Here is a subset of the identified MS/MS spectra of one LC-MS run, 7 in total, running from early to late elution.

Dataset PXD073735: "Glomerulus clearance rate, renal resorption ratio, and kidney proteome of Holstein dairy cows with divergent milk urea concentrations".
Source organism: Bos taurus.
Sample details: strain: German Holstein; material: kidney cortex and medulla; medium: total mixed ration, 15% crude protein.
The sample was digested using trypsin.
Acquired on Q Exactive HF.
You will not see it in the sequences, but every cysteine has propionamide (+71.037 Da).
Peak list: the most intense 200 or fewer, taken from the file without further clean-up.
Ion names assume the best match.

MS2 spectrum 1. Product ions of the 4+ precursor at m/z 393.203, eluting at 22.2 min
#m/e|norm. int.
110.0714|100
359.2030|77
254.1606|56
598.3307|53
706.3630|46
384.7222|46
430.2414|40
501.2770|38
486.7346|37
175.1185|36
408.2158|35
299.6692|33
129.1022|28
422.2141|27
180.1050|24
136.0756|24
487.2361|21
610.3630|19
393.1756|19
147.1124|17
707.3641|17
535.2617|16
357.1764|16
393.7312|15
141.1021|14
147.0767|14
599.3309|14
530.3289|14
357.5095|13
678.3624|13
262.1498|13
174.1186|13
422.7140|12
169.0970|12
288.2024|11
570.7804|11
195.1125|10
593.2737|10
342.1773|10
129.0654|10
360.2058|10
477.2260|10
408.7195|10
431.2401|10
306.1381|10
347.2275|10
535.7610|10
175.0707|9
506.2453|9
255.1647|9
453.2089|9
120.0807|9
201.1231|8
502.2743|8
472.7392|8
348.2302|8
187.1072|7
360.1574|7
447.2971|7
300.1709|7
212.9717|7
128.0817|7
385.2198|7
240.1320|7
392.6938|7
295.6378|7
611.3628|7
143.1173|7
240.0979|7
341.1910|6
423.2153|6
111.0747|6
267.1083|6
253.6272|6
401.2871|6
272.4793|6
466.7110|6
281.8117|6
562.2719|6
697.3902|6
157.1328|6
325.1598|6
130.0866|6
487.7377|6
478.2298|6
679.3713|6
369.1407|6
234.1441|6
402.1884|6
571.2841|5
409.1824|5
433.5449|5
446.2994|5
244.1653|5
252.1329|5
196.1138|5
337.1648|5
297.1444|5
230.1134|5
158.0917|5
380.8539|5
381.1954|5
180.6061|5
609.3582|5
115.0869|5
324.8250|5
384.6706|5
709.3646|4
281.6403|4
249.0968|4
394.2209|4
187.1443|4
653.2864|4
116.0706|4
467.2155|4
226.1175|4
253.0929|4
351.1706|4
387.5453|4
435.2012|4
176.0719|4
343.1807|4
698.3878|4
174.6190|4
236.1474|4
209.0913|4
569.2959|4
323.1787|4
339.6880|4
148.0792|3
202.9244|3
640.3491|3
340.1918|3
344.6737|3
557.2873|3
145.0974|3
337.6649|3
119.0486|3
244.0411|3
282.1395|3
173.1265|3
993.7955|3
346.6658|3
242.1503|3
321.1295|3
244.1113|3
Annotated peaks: imm(H) (110.07); imm(H)+i (111.07); int. PA-CO (141.10); y1-NH3 (158.09); int. PA (169.10); int. SL-CO (173.13); y1 (175.12); y3²⁺ (180.11); y3²⁺+i (180.61); b3-H2O²⁺ (187.11); int. SL (201.12); b2-H2O (236.15); int. PAA (240.13); int. HE-H2O (249.10); int. HD (253.09); b4²⁺ (253.63); b2 (254.16); b2+i (255.16); y2 (262.15); int. HE (267.11); b7³⁺ (281.81); b5²⁺ (297.14); y6²⁺ (299.67); y6²⁺+i (300.17); b8³⁺ (324.83); y3-H2O (341.19); y3-NH3 (342.18); y3-NH3+i (343.18); b9³⁺ (357.18); b9³⁺+i (357.51); y3 (359.20); y3+i (360.21); b10³⁺ (380.85); b7²⁺ (422.21); b7²⁺+i (422.71); b7²⁺+2i (423.22); y4 (430.24); int. HEPA (435.20); int. HDSL (453.21); b8²⁺ (486.73); b8²⁺+i (487.24); b8²⁺+2i (487.74); y5 (501.28); b4 (506.25); b9²⁺ (535.26); b9²⁺+i (535.76); b10-NH3²⁺ (562.27); b10²⁺ (570.78); b10²⁺+i (571.28); b5 (593.27); y6 (598.33); y6+i (599.33); a6 (678.36); a6+i (679.37); b6 (706.36); b6+i (707.36); y7-H2O (709.36)
Peptide matches: {"RPHDSLHEPAAPSR": "99%"}
Calculated monoisotopic mass: 1568.7808 Da
Protein's organism: Bos taurus
Measured neutral mass: 1568.783 Da

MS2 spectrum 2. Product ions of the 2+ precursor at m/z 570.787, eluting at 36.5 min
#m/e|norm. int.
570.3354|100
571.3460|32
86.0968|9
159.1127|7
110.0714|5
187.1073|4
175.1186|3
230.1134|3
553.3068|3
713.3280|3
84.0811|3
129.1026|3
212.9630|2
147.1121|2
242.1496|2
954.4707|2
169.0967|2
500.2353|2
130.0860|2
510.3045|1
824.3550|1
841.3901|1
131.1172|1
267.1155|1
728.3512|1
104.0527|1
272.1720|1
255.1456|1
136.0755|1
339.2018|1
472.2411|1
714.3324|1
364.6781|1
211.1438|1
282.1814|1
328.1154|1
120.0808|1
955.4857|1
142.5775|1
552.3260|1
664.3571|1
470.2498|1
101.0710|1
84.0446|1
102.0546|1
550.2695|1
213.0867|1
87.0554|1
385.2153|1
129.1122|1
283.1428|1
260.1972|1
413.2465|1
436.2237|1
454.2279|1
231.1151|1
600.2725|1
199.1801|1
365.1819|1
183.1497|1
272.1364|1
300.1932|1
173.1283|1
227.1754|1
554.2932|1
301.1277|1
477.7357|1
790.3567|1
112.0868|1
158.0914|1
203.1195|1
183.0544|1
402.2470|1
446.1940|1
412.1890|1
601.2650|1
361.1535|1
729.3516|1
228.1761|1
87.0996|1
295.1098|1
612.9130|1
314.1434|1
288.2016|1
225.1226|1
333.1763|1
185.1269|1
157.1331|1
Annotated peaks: imm(Q-NH3) (84.04); imm(K-NH3) (84.08); imm(L/I) (86.10); imm(N) (87.06); imm(L/I)+i (87.10); imm(Q) (101.07); imm(M) (104.05); y1-H2O (129.10); y1-NH3 (130.09); imm(Y) (136.08); y1 (147.11); a2 (159.11); b2-H2O (169.10); b2 (187.11); b3-H2O (282.18); b3 (300.19); y7-H2O²⁺ (412.19); y4 (436.22); y8²⁺ (477.74); y5 (550.27); y6 (713.33); y6+i (714.33); y7-NH3 (824.36); y7 (841.39); y8 (954.47)
Peptide matches: {"SVLQYNSAMK": "99%"}
Calculated monoisotopic mass: 1139.5645 Da
Measured neutral mass: 1139.559 Da

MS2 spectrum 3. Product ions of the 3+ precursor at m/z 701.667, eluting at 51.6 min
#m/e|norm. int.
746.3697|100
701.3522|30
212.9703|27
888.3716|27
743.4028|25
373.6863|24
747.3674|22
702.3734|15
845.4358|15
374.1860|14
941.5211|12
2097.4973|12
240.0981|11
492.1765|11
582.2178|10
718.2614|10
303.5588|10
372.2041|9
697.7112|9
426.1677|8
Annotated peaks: y7²⁺ (373.69); y7²⁺+i (374.19); b5 (492.18); b7 (718.26); y7 (746.37); y7+i (747.37); y8 (845.44); b9 (888.37)
Peptide matches: {"M(ox)GGETPELGLEQVPQDASTK": "90%"}
Calculated monoisotopic mass: 2101.9838 Da
Protein's organism: Bos taurus
Measured neutral mass: 2101.979 Da

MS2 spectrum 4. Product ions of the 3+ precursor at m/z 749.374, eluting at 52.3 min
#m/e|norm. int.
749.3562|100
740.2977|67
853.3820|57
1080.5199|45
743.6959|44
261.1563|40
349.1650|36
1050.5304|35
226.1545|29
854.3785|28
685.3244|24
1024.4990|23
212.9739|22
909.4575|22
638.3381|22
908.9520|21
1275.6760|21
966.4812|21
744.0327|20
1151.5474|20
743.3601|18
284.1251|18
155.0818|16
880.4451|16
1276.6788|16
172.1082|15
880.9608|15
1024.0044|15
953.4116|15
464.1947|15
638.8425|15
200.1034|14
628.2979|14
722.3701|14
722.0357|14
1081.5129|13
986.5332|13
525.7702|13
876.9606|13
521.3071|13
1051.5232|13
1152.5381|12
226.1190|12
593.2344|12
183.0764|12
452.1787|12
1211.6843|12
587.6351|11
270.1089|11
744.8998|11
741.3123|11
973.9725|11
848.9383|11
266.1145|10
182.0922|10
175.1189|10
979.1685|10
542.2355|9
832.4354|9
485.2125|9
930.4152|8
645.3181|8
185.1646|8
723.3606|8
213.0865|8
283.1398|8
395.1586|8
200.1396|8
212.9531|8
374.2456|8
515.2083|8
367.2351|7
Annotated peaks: int. GP (155.08); a2 (172.11); b2-H2O (182.09); b2-NH3 (183.08); b2 (200.10); int. PK (226.15); y2 (261.16); b3-H2O (283.14); b3-NH3 (284.13); y3 (374.25); y4 (521.31); y9²⁺ (525.77); y11²⁺ (638.34); y11²⁺+i (638.84); b7-H2O (740.30); p-H2O³⁺ (743.36); p-NH3³⁺ (743.70); p-NH3³⁺+i (744.03); y13²⁺ (744.90); y16-CH4SO²⁺ (876.96); y15²⁺ (880.45); y16²⁺ (908.95); y16²⁺+i (909.46); b9-H2O (953.41); y9-CH4SO (986.53); y18²⁺ (1024.00); y18²⁺+i (1024.50); y9 (1050.53); y11-CH4SO (1211.68); y11 (1275.68); y11+i (1276.68)
Peptide matches: {"QATEGPCNVPKPGM(ox)LDFINK": "90%"}
Calculated monoisotopic mass: 2245.0871 Da
Protein's organism: Bos taurus
Measured neutral mass: 2245.100 Da
Probably co-isolated: ASSTANLIFEDCR [z=2] - y1 (175.12); y2 (349.17); y3 (464.19); y4 (593.23); b7 (645.32); y8 (1080.52); y9 (1151.55)

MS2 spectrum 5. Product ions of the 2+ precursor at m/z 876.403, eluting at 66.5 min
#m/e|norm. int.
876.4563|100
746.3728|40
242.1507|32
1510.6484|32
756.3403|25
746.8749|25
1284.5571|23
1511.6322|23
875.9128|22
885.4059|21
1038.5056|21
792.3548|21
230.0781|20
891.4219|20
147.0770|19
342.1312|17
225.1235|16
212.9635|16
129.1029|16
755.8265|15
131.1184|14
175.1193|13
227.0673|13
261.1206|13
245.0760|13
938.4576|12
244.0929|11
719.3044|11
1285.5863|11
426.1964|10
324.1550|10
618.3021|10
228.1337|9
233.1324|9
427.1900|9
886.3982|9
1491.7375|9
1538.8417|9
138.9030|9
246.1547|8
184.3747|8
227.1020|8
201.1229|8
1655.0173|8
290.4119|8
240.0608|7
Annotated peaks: y1-H2O (129.10); b2-NH3 (225.12); b2 (242.15); int. PED (342.13); y5 (618.30); int. PEDMFV (719.30); y12²⁺ (755.83); y6 (792.35); y7 (891.42); y8 (1038.51); y10 (1284.56); y12 (1510.65)
Peptide matches: {"IQPEDMFVCDINEK": "90%"}
Calculated monoisotopic mass: 1750.7906 Da
Protein's organism: Bos taurus
Measured neutral mass: 1750.791 Da

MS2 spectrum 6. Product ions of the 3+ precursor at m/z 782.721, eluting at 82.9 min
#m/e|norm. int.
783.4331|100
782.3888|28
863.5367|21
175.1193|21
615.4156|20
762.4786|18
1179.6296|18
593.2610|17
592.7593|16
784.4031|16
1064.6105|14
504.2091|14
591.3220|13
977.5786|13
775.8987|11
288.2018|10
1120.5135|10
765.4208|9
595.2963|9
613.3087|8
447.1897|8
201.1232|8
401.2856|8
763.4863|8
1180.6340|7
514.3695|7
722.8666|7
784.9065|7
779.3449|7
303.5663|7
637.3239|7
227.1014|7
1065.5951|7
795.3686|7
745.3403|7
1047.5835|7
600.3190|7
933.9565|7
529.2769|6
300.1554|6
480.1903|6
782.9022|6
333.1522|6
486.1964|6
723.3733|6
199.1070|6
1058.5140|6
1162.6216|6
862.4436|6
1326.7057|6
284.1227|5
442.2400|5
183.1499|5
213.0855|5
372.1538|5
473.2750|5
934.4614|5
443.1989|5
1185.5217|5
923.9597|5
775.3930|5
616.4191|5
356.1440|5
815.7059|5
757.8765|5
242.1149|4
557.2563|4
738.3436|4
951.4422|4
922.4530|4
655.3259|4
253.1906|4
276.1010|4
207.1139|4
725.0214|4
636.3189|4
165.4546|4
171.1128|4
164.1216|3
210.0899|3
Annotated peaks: y1 (175.12); int. PGS (242.11); int. ADP (284.12); y2 (288.20); int. LAD (300.16); b3 (333.15); y3 (401.29); int. M(ox)LAD (447.19); b4 (480.19); int. PGSFD (504.21); y4 (514.37); b5-CH4SO (529.28); y5 (615.42); y5+i (616.42); y6 (762.48); y6+i (763.49); y14-H2O²⁺ (775.39); y14-NH3²⁺ (775.90); b7 (779.34); y14²⁺ (784.40); y14²⁺+i (784.91); y7 (863.54); y8 (977.58); y9-NH3 (1047.58); y9 (1064.61); y10-NH3 (1162.62); y10 (1179.63); y10+i (1180.63); y11 (1326.71)
Peptide matches: {"GFQM(ox)LADPGSFDSNTFTLLLR": "99%"}
Calculated monoisotopic mass: 2345.1362 Da
Protein's organism: Bos taurus
Measured neutral mass: 2345.141 Da

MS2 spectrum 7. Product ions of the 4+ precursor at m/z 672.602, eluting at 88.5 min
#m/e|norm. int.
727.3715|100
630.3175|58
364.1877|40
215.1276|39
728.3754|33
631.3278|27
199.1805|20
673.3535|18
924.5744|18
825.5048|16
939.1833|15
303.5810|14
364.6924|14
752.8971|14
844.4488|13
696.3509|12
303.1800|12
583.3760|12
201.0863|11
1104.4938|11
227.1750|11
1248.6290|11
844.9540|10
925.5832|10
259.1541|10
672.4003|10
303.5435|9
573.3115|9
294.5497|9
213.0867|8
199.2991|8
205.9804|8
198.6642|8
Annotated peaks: a2 (199.18); int. AE (201.09); b2 (227.18); y2 (303.18); y6²⁺ (364.19); y6²⁺+i (364.69); b6 (583.38); y5 (630.32); y6 (727.37); y6+i (728.38); b8 (825.50); b9 (924.57); b9+i (925.58)
Peptide matches: {"ILSGVILEVIAEEFANDFPPETQR": "90%"}
Calculated monoisotopic mass: 2686.3854 Da
Protein's organism: Bos taurus
Measured neutral mass: 2686.379 Da